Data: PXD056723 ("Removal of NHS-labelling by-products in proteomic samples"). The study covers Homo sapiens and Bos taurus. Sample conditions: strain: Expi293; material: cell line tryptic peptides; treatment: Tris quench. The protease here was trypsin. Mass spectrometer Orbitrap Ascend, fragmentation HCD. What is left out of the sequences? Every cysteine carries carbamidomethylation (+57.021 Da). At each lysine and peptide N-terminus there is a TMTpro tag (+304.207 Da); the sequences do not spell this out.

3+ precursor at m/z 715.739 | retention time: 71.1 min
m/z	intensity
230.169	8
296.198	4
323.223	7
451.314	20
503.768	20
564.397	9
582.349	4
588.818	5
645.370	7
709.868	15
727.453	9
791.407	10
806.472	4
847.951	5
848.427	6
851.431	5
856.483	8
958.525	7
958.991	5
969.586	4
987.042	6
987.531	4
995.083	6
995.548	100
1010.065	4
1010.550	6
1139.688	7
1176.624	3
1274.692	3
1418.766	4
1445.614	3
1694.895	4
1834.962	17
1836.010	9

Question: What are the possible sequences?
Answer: GMLREDAVLEYLK
ID confidence: confident, 99%
Other candidates: none found

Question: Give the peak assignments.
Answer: y(1) = 451.314, b(6)^2 = 503.768, b(10)^2 = 709.868, b(11)^2 = 791.407, y(2) = 564.397, y(3) = 727.453, y(7) = 1139.688, b(12)^2 = 847.951, b(8)^2 = 588.818, b(12) = 1694.895, y(5) = 969.586, b(10) = 1418.766, b(8) = 1176.624

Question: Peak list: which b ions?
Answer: b6, b8, b10, b11 and b12.